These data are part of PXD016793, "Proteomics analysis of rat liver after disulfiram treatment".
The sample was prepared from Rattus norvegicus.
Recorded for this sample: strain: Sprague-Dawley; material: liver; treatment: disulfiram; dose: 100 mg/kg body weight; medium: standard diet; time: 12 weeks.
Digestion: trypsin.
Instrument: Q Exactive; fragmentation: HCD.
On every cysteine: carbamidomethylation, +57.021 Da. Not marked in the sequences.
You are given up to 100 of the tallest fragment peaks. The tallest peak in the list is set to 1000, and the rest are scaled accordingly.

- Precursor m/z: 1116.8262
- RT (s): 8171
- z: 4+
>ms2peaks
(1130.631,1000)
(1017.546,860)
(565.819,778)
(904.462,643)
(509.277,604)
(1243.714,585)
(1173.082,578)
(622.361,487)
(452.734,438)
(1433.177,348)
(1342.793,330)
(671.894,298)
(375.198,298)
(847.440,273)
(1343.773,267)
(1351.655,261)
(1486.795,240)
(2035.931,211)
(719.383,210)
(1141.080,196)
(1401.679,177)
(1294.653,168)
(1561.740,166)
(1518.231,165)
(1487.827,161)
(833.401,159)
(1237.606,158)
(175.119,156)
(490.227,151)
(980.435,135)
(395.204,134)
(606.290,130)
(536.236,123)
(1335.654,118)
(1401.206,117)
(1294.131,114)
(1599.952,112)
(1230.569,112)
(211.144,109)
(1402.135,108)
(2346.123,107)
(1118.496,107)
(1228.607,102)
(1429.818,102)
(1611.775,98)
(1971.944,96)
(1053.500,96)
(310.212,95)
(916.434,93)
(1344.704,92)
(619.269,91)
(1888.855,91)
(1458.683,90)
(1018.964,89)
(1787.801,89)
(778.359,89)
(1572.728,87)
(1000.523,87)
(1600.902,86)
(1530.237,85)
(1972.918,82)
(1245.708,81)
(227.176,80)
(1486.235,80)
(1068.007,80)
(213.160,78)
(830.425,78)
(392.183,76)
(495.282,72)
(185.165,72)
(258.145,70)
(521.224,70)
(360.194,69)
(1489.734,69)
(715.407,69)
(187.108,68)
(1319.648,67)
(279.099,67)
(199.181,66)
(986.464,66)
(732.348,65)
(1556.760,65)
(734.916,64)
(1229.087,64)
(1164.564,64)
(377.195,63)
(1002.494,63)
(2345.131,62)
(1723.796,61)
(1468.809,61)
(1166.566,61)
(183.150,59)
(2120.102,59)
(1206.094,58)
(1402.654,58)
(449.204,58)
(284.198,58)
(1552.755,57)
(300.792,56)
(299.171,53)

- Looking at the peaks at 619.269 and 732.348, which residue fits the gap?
  Gap 113.079: leucine or isoleucine (L/I), residue mass 113.084.

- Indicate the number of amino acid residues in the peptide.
  Peptide length = 40 residues.

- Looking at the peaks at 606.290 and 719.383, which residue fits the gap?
  The peaks are 113.093 apart, matching leucine or isoleucine (L/I) with residue mass 113.084.

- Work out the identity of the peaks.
  1130.63  b(11)
1017.55  b(10)
565.82  b(11)(2+)
904.46  b(9)
509.28  b(10)(2+)
1243.71  b(12)
1173.08  y(20)(2+)
622.36  b(12)(2+)
452.73  b(9)(2+)
1433.18  y(24)(2+)
1342.79  b(13)
671.89  b(13)(2+)
375.20  y(3)
847.44  b(8)
1351.66  y(23)(2+)
2035.93  y(17)
719.38  b(7)
1141.08  y(20)-64(2+)
1561.74  y(27)(2+)
1518.23  y(26)(2+)
833.40  y(7)
1237.61  y(21)(2+)
175.12  y(1)
490.23  y(4)
980.44  y(8)
395.20  b(4)
606.29  b(6)
1294.13  y(22)(2+)
1230.57  y(10)
211.14  internal PL
2346.12  y(20)+i
1228.61  y(21)-18(2+)
1429.82  b(14)
1971.94  y(17)-64
1053.50  y(9)-64
310.21  internal PLV
916.43  y(8)-64
619.27  y(5)
1888.86  y(16)
1458.68  y(12)
1787.80  y(15)
778.36  y(13)-17(2+)
1572.73  y(13)
1000.52  b(10)-17
227.18  internal LL
1486.24  y(26)-64(2+)
1068.01  y(18)(2+)
213.16  internal LV
830.43  b(8)-17
392.18  internal IYD
185.17  internal LV-28
258.15  internal GVT
521.22  internal YDLE
360.19  b(7)(2+)
1489.73  y(25)(2+)
715.41  b(14)(2+)
187.11  internal VS
1319.65  y(23)-64(2+)
279.10  internal YD
199.18  internal LL-28
732.35  y(6)
734.92  b(15)-18(2+)
1229.09  y(21)-17(2+)
1164.56  y(20)-17(2+)
377.20  b(4)-18
2345.13  y(20)
1468.81  b(15)-18
183.15  internal PL-28
2120.10  b(20)
449.20  internal GIYD
284.20  internal GLL
1552.76  y(27)-18(2+)
299.17  internal IQG

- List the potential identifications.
  HGVTPNIQGLLLVSGIYDLEPLVFTSQNDLLHM[+15.9949]TLEDAER (confidence 0.99)

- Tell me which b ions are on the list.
  b4, b6, b7, b8, b9, b10, b11, b12, b13, b14 and b20.